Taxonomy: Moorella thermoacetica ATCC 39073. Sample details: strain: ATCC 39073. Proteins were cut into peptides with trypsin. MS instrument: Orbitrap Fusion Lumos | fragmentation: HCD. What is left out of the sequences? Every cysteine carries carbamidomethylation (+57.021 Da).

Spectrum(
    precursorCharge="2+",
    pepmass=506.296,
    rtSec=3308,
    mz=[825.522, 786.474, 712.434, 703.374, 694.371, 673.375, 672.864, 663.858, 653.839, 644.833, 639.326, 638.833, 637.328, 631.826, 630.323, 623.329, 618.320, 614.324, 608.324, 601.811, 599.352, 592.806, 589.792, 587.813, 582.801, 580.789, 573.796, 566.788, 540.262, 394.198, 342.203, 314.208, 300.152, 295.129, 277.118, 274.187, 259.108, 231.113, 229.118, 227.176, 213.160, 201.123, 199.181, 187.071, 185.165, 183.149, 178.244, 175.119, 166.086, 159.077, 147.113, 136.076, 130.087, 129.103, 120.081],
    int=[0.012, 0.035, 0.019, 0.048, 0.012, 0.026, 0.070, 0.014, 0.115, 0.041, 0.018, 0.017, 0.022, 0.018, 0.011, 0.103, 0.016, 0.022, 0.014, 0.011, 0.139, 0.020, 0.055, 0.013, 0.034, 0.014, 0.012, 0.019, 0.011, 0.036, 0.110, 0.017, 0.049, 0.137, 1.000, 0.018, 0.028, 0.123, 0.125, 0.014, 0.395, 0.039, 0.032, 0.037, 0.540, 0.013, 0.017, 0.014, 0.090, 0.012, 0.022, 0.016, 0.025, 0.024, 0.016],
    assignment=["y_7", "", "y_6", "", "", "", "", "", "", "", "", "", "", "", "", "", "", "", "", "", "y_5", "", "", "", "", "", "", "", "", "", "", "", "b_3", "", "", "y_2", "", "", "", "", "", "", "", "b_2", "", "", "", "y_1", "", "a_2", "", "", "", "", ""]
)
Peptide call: GELLPVEVR
Estimated confidence: high
Formula: C45H78N12O14 | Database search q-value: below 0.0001 | Precursor neutral mass: 1010.577 Da